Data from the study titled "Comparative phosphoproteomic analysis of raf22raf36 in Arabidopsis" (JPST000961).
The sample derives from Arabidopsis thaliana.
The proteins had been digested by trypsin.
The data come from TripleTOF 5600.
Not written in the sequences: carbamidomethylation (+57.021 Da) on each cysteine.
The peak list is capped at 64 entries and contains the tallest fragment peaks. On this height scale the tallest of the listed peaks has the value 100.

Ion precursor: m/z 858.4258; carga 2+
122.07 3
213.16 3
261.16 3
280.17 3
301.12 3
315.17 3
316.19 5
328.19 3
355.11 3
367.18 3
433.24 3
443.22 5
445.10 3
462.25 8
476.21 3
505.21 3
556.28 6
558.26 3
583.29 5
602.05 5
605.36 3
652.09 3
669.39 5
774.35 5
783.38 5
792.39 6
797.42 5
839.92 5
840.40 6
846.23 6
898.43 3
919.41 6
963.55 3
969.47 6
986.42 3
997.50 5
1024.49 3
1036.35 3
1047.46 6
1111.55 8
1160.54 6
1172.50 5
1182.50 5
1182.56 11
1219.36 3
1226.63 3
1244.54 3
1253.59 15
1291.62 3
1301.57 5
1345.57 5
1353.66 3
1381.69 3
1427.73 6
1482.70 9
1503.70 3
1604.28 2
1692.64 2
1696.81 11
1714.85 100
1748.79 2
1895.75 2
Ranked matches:
  VLDDLIQNENETANK (0.90)
Elemental formula: C71H118N20O29
Cleavages seen: 7 of 14
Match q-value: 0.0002
Measured neutral mass: 1714.837 Da
Order not shown by the fragments: V1-L2, N8-E11, T12-K15
Peak annotations: 213.16 (b2), 315.17 (y3-NH3), 328.19 (b3), 433.24 (y4), 443.22 (b4), 669.39 (b6), 919.41 (y8), 1047.46 (y9), 1160.54 (y10), 1503.70 (y13)